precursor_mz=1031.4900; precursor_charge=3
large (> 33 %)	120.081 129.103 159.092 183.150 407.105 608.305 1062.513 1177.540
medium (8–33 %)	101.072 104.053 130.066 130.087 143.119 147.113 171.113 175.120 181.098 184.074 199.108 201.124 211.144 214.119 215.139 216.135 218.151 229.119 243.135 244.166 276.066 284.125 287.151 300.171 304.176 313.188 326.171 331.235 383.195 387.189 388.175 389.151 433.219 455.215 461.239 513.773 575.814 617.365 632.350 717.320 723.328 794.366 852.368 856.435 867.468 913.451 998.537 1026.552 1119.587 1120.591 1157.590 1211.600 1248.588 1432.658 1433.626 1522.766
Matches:
1) FREPPTQGLMC[+57.0215]DILWADPLEDFGQEK	99%
Mods: carbamidomethylation on C11; Molecular formula: C138H206N34O43S2; Monoisotopic mass: 3091.4419 Da; Explained intensity: 73%; Backbone bonds with an ion: 15 of 25; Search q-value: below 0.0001; Order not fixed by the main ion series: F1-R2, P4-Q7, C11-D12, I13-W15, P18-L19, G23-E25
Labelled peaks: y1 at 147.11, y4 at 461.24, y5 at 608.31, y6 at 723.33, y7 at 852.37, y9 at 1062.51, y10 at 1177.54, y11 at 1248.59, b2 at 304.18, b3 at 433.22, b7 at 856.44, b8 at 913.45, b9 at 1026.55, b9 2+ at 513.77, b10 at 1157.59, b12 at 1432.66, y1-H2O at 129.10, y1-NH3 at 130.09, y2-NH3 2+ at 130.07, y3-NH3 at 387.19, b2-NH3 at 287.15, int(GL-CO) at 143.12, int(GL) at 171.11, int(PT-H2O) at 181.10, int(PL-CO) at 183.15, int(PT) at 199.11, int(DI-CO) at 201.12, int(PL) at 211.14, int(LE-CO) at 215.14, int(DI) at 229.12, int(LE) at 243.14, int(C[+57.0215]D) at 276.07, int(ADP) at 284.13, int(LW) at 300.17, int(DPL) at 326.17, int(C[+57.0215]DI) at 389.15, int(MC[+57.0215]D) at 407.11, int(DPLE) at 455.22, immonium Q at 101.07, immonium M at 104.05, immonium F at 120.08, immonium W at 159.09

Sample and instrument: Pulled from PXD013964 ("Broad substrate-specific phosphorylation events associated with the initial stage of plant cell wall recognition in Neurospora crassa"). The sample was sourced from Neurospora crassa. Recorded for this sample: strain: FGSC 2489; genotype: wild type; medium: Vogel's salts, pre-grown on 2% sucrose; treatment: D-xylose; dose: 2 mM; time: 2 minute. The peptides come from proteins digested with trypsin. Recorded on Q Exactive.